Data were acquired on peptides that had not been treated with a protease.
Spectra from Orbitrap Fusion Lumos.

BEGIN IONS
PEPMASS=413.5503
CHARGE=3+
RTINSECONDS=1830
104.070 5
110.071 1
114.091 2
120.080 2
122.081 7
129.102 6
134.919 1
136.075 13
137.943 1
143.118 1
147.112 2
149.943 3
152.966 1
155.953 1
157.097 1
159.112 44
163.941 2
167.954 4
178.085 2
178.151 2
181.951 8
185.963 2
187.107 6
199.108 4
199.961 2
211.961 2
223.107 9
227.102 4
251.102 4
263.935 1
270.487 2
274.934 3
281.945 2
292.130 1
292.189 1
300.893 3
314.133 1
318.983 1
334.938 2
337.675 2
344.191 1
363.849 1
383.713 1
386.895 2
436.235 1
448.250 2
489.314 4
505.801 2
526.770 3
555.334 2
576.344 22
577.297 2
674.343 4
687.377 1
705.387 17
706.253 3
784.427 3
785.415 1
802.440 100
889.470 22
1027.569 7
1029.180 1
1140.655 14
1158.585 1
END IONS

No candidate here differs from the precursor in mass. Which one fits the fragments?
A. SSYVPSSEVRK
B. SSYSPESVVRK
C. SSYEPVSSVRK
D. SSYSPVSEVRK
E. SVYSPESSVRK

Best fit: E
The matched b and y ions number 3 for A, 1 for B, 3 for C, 1 for D and 8 for E.

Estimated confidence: 99%
Peaks accounted for:
802.440 y7
159.112 a2
576.344 y5
889.470 y8
705.387 y6
136.075 Y immonium
223.107 YS-28 internal
129.102 y1-18
187.107 b2
227.102 PE internal
199.108 PE-28 internal
251.102 YS internal
489.314 y4
784.427 y7-18
526.770 y9^2+
147.112 y1
344.191 y6-18^2+
687.377 y6-18
785.415 y7-17
314.133 SPE internal
436.235 y8-18^2+